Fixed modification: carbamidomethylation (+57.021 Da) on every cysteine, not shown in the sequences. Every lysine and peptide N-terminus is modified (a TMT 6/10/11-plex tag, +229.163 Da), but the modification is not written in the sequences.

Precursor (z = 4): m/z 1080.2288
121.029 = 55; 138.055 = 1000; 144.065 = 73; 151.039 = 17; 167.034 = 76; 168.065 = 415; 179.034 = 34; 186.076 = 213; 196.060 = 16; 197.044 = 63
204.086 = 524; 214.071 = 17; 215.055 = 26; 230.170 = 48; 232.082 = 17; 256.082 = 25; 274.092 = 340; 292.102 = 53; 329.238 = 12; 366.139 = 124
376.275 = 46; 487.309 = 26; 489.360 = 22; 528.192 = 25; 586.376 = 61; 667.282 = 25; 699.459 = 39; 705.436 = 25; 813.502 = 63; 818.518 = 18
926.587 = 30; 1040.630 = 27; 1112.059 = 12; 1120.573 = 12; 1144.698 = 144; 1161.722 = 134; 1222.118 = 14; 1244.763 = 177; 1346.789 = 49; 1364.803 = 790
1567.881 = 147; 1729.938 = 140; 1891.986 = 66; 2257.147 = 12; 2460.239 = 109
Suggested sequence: VASVININPNTTHSTGSCR plus an N-glycan near 2061 Da; its composition is open
Chance of being right: 90%
Measured neutral mass: 4316.886 Da
Marked peaks: 138.055 is ox HexNAc fragment | 204.086 is ox HexNAc | 168.065 is ox HexNAc-2H2O | 186.076 is ox HexNAc-H2O | 366.139 is ox HexHexNAc | 2460.239 is Y1 | 144.065 is ox HexNAc fragment | 813.502 is b(6) | 586.376 is b(4) | 230.170 is whole tag | 699.459 is b(5) | 926.587 is b(7) | 1040.630 is b(8) | 487.309 is b(3) | 528.192 is ox Hex2HexNAc | 667.282 is y(6) | 2257.147 is Y0 | 329.238 is b(1)

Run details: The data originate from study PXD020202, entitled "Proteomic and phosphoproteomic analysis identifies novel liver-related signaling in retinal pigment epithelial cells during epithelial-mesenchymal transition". Source species: Homo sapiens. Conditions of this sample: strain: hiPSC-derived retinal pigment epithelium (from IMR-90 fibroblast iPSCs); material: cells. The sample was digested using trypsin. Data were collected on Q Exactive. Fragment peaks have been charge-reduced to 1+ wherever their charge could be determined.